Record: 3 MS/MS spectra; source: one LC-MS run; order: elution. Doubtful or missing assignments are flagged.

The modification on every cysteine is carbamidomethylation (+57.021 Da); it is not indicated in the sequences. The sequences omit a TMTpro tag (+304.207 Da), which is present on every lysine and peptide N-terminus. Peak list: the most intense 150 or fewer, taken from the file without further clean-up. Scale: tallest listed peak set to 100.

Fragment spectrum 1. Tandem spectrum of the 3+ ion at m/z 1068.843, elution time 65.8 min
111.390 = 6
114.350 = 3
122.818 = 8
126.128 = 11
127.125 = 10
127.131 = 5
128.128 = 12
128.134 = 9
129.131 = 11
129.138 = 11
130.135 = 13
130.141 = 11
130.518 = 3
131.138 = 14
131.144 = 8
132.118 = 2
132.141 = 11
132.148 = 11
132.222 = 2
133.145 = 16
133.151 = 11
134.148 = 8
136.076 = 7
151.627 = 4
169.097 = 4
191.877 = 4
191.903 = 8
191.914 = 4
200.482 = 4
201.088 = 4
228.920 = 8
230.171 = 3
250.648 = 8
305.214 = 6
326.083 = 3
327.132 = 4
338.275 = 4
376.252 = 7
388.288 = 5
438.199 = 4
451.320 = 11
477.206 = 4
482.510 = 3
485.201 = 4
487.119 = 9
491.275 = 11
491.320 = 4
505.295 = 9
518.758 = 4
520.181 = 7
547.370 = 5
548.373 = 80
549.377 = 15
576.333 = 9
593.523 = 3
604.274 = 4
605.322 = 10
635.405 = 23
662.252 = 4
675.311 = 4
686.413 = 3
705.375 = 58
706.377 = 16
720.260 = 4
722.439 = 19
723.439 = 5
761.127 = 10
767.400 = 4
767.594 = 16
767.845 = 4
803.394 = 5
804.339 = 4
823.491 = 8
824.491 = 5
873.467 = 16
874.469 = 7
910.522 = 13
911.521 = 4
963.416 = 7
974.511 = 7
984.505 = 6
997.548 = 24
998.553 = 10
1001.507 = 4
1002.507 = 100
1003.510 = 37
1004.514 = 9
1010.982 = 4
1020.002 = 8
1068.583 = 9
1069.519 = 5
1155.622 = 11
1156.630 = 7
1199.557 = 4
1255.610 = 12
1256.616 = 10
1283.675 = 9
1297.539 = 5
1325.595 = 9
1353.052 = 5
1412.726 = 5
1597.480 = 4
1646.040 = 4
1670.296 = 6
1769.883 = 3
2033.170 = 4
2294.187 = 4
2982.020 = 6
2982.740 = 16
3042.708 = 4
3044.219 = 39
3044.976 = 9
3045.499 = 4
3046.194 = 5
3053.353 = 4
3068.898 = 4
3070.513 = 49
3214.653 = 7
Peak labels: 451.320 (y_1 +K), 548.373 (y_2 +P), 635.405 (y_3 +S), 722.439 (y_4 +S), 823.491 (y_5 +T), 910.522 (y_6 +S), 997.548 (y_7 +S), 1155.622 (y_9 +SA), 1283.675 (y_11 +GA), 1412.726 (y_12 +E), 376.252 (b_1 +A), 505.295 (b_2 +E), 576.333 (b_3 +A), 705.375 (b_4 +E), 873.467 (b_6 +PA), 1002.507 (b_7 +E), 605.322 (y_10-NH3²⁺), 984.505 (b_7-H2O), 1255.610 (b_10-H3PO4), 974.511 (a_7), 169.097 (internal PA), 201.088 (internal EA), 520.181 (internal PSS[Phospho]PA), 305.214 (whole tag), 126.128 (reporter), 127.125 (reporter), 127.131 (reporter), 128.128 (reporter), 128.134 (reporter), 129.131 (reporter), 129.138 (reporter), 130.135 (reporter), 130.141 (reporter), 131.138 (reporter), 131.144 (reporter), 132.141 (reporter), 132.148 (reporter), 133.145 (reporter), 133.151 (reporter), 134.148 (reporter), 549.377 (y_2+i), 706.377 (b_4+i), 723.439 (y_4+i), 824.491 (y_5+i), 874.469 (b_6+i), 911.521 (y_6+i), 998.553 (y_7+i), 1003.510 (b_7+i), 1004.514 (b_7+2i), 1156.630 (y_9+i), 1256.616 (b_10-H3PO4+i)
ID: AEAEPAEPSS[Phospho]PAAEAEGASASSTSSPK
Reliability: 70%
Other contenders: AEAEPAEPS[Phospho]SPAAEAEGASASSTSSPK (confidence 30%)
The doubt is over which residue is modified.
Precursor neutral mass: 3203.507 Da

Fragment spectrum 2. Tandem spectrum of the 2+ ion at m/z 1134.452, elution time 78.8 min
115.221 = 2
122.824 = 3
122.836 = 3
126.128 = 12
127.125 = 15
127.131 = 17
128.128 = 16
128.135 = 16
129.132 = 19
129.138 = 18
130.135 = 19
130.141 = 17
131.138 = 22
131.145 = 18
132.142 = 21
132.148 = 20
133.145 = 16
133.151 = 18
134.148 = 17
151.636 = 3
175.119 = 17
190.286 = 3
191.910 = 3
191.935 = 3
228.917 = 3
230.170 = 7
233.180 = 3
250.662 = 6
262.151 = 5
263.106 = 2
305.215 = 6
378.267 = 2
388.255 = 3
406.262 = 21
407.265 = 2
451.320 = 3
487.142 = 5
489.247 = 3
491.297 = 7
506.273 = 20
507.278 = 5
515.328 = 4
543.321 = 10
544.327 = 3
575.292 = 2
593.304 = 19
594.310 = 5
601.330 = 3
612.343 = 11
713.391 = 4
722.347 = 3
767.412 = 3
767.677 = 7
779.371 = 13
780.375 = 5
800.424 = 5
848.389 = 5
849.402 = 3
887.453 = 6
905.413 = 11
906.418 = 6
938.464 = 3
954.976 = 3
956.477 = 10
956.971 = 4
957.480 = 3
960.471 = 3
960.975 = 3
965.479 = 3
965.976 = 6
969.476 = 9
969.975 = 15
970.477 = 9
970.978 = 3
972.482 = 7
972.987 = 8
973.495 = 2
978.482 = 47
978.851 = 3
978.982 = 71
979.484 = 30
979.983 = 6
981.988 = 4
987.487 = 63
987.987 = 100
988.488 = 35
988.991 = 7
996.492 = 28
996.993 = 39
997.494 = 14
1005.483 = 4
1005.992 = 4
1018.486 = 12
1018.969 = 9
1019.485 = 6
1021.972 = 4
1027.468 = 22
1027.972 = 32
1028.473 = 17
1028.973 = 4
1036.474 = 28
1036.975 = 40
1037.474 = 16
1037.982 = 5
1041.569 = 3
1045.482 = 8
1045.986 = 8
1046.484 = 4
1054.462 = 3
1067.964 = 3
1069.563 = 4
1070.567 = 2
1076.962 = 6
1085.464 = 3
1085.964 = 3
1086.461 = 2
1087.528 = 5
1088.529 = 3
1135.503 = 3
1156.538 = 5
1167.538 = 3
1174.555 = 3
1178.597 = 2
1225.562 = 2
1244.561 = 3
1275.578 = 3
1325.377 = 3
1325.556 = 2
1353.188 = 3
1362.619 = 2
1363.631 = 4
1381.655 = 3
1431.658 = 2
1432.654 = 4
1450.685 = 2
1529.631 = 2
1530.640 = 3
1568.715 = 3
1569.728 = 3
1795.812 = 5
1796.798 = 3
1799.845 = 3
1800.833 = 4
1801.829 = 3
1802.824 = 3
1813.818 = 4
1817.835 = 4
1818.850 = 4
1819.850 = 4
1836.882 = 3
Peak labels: 175.119 (y_1 +R), 262.151 (y_2 +S), 506.273 (y_4 +PF), 593.304 (y_5 +S), 722.347 (y_6 +E), 779.371 (y_7 +G), 406.262 (b_1 +T), 543.321 (b_2 +H), 489.247 (y_4-NH3), 575.292 (y_5-H2O), 848.389 (y_8-H3PO4), 905.413 (y_9-H3PO4), 612.343 (b_3-H3PO4), 713.391 (b_4-H3PO4), 800.424 (b_5-H3PO4), 887.453 (b_6-H3PO4), 1054.462 (b_7-H3PO4), 1167.538 (b_8-H3PO4), 378.267 (a_1), 515.328 (a_2), 1085.464 (prec-H3PO4²⁺), 305.215 (whole tag), 126.128 (reporter), 127.125 (reporter), 127.131 (reporter), 128.128 (reporter), 128.135 (reporter), 129.132 (reporter), 129.138 (reporter), 130.135 (reporter), 130.141 (reporter), 131.138 (reporter), 131.145 (reporter), 132.142 (reporter), 132.148 (reporter), 133.145 (reporter), 133.151 (reporter), 134.148 (reporter), 407.265 (b_1+i), 507.278 (y_4+i), 544.327 (b_2+i), 594.310 (y_5+i), 780.375 (y_7+i), 906.418 (y_9-H3PO4+i), 1085.964 (prec-H3PO4²⁺+i), 1086.461 (prec-H3PO4²⁺+2i)
ID: THS[Phospho]TSSS[Phospho]IGS[Phospho]GESPFSR
Reliability: 70%
Other contenders: THSTS[Phospho]SS[Phospho]IGS[Phospho]GESPFSR (confidence 10%); THST[Phospho]SSS[Phospho]IGS[Phospho]GESPFSR (confidence 5%); THSTSS[Phospho]S[Phospho]IGS[Phospho]GESPFSR (confidence 5%)
The doubt is over which residue is modified.
Precursor neutral mass: 2266.889 Da

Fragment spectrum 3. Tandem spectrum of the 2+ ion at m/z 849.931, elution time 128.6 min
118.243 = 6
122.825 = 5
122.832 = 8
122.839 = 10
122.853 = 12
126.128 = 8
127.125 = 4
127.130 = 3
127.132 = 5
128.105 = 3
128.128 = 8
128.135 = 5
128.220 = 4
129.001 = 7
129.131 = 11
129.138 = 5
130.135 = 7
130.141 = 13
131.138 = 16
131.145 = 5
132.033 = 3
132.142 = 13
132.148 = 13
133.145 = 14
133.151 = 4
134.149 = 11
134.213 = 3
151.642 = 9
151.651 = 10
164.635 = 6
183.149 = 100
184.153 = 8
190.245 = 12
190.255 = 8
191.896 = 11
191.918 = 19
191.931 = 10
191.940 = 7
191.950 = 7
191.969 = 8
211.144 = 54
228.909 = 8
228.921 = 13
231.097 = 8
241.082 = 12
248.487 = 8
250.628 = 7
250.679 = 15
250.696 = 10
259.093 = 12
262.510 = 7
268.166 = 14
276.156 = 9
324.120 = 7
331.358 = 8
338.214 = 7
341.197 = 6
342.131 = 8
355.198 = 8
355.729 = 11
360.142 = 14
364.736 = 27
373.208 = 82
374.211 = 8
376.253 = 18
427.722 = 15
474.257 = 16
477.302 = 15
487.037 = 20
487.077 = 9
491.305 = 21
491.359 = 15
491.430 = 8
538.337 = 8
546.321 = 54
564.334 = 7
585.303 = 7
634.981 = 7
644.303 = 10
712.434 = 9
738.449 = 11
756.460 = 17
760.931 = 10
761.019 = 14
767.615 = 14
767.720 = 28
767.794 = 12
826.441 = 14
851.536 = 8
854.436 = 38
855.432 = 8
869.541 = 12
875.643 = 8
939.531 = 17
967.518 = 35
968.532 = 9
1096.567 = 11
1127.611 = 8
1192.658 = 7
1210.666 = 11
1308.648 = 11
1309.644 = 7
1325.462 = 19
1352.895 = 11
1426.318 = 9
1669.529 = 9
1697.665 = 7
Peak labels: 276.156 (y_3 +IGS), 373.208 (y_4 +P), 474.257 (y_5 +T), 376.253 (b_1 +A), 477.302 (b_2 +T), 644.303 (b_3 +S[Phospho]), 854.436 (b_5 +PL), 967.518 (b_6 +I), 1096.567 (b_7 +E), 355.198 (y_4-H2O), 546.321 (b_3-H3PO4), 756.460 (b_5-H3PO4), 869.541 (b_6-H3PO4), 1308.648 (b_9-H2O), 826.441 (a_5), 939.531 (a_6), 268.166 (internal PIG), 342.131 (internal EET-H2O), 360.142 (internal EET), 126.128 (reporter), 127.125 (reporter), 127.130 (reporter), 127.132 (reporter), 128.128 (reporter), 128.135 (reporter), 129.131 (reporter), 129.138 (reporter), 130.135 (reporter), 130.141 (reporter), 131.138 (reporter), 131.145 (reporter), 132.142 (reporter), 132.148 (reporter), 133.145 (reporter), 133.151 (reporter), 134.149 (reporter), 374.211 (y_4+i), 855.432 (b_5+i), 1309.644 (b_9-H2O+i)
ID: ATS[Phospho]PLIEETPIGS
Reliability: 99%
Other contenders: none in contention
Precursor neutral mass: 1697.847 Da | Peptide ends: one end was not made by the enzyme

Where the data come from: The sample under study is from Mus musculus. Experimental condition: material: whole brain; time: postnatal day 21; extract: phosphopeptide immunoaffinity enrichment. For digestion, trypsin was used. The instrument was Orbitrap Fusion, and the fragmentation method was HCD.